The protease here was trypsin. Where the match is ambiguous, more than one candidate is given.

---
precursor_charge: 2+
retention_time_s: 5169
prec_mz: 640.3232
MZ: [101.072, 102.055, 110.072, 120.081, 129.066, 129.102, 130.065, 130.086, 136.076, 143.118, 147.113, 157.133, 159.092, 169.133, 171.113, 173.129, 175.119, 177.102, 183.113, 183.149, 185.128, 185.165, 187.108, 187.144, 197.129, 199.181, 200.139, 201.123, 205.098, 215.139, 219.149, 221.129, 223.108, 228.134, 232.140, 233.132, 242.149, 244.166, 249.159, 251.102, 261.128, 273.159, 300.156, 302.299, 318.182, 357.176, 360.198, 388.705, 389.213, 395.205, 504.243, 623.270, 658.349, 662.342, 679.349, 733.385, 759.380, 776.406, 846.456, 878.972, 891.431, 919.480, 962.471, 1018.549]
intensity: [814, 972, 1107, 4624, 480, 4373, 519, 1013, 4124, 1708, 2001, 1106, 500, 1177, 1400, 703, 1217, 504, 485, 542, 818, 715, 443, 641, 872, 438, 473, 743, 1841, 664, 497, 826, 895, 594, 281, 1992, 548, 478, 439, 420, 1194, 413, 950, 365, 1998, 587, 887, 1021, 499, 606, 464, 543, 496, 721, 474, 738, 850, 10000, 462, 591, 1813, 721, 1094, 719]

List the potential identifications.
FGLADPGNIYGR
Reliability: 99%

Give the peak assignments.
120.081 F immonium | 136.076 Y immonium | 143.118 internal GL-CO | 157.133 internal LA-CO | 171.113 internal GL | 175.119 y1+ | 177.102 a2+ | 185.128 internal LA | 200.139 internal NI-CO | 205.098 b2+ | 228.134 internal NI | 232.140 y2+ | 242.149 internal GLA | 300.156 internal LAD | 318.182 b3+ | 357.176 internal GLAD | 388.705 y7++ | 389.213 b4+ | 395.205 y3+ | 504.243 b5+ | 679.349 y6+ | 759.380 y7-NH3+ | 776.406 y7+ | 891.431 y8+ | 962.471 y9+